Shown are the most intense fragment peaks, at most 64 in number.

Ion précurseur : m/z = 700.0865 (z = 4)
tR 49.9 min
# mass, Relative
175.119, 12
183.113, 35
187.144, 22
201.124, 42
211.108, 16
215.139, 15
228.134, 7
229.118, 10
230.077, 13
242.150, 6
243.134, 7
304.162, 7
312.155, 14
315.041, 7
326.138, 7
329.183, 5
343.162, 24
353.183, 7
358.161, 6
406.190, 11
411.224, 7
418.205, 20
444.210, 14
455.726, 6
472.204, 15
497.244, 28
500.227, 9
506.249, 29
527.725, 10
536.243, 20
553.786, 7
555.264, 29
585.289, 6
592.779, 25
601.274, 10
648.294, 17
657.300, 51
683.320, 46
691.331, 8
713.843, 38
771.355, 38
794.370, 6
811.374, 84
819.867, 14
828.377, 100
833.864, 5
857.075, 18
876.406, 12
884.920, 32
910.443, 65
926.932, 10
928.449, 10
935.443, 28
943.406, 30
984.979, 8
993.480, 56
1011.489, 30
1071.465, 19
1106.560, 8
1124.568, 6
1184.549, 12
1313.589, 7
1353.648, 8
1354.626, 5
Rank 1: EVTSHFQVTLNDIQ[Deamidated]LQMEQHNER [99%]
Molecular formula: C118H185N35O42S; Calculated monoisotopic mass: 2796.3137 Da; Precursor mass error: +1.1 ppm; Explained intensity: 87%; From protein: Alpha-taxilin (TXLNA, P40222); Organism: Homo sapiens
Annotated peaks: 175.12 = y1, 304.16 = y2, 418.21 = y3, 555.26 = y4, 683.32 = y5, 943.41 = y7, 472.20 = y7^2, 1071.47 = y8, 1184.55 = y9, 592.78 = y9^2, 1313.59 = y10, 657.30 = y10^2, 713.84 = y11^2, 771.36 = y12^2, 828.38 = y13^2, 884.92 = y14^2, 935.44 = y15^2, 984.98 = y16^2, 857.08 = y21^3, 229.12 = b2, 928.45 = b8, 993.48 = b17^2, 527.73 = y8-NH3^2, 648.29 = y10-H2O^2, 819.87 = y13-NH3^2, 876.41 = y14-NH3^2, 926.93 = y15-NH3^2, 211.11 = b2-H2O, 312.16 = b3-H2O, 811.37 = b7-H2O, 406.19 = b7-H2O^2, 910.44 = b8-H2O, 455.73 = b8-H2O^2, 1011.49 = b9-H2O, 506.25 = b9-H2O^2, 1124.57 = b10-H2O, 1353.65 = b12-H2O, 1354.63 = b12-NH3, 201.12 = a2, 187.14 = internal TL-CO, 215.14 = internal TL, 228.13 = internal QV, 230.08 = internal ND, 242.15 = internal LQ, 243.13 = internal IQ[Deamidated], 329.18 = internal QVT, 343.16 = internal LND, 358.16 = internal DIQ[Deamidated], 444.21 = internal TLND, 500.23 = internal SHFQ

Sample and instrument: This one is from Homo sapiens. The peptides result from digestion with trypsin. Peptides were fragmented with HCD.